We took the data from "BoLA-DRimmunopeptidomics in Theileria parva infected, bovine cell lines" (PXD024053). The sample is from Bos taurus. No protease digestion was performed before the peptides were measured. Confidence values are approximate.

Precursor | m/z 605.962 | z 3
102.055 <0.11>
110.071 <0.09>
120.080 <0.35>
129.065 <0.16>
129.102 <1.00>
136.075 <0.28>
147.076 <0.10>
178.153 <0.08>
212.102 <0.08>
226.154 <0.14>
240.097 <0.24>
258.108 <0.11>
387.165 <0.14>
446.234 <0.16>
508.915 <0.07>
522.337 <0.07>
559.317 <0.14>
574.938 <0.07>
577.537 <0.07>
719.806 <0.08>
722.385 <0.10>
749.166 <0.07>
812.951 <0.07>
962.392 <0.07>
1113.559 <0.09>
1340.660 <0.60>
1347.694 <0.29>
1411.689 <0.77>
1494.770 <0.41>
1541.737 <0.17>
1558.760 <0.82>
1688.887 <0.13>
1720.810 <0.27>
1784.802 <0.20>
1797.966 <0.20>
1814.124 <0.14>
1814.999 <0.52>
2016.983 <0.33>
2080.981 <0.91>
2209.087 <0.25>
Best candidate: EQFASM[Oxidation]RDLYIKNGQ, probability 99%
Cleavages seen: 7 of 14
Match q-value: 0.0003
Marked peaks:
102.055,a1
120.080,Imm-F
129.065,y1-H2O
136.075,Imm-Y
147.076,y1
240.097,b2-H2O
258.108,b2
387.165,b3-H2O
446.234,y4
559.317,y5
722.385,y6
1340.660,y11
1347.694,y12-CH4SO
1411.689,y12
1494.770,y13-CH4SO
1541.737,y13-NH3
1558.760,y13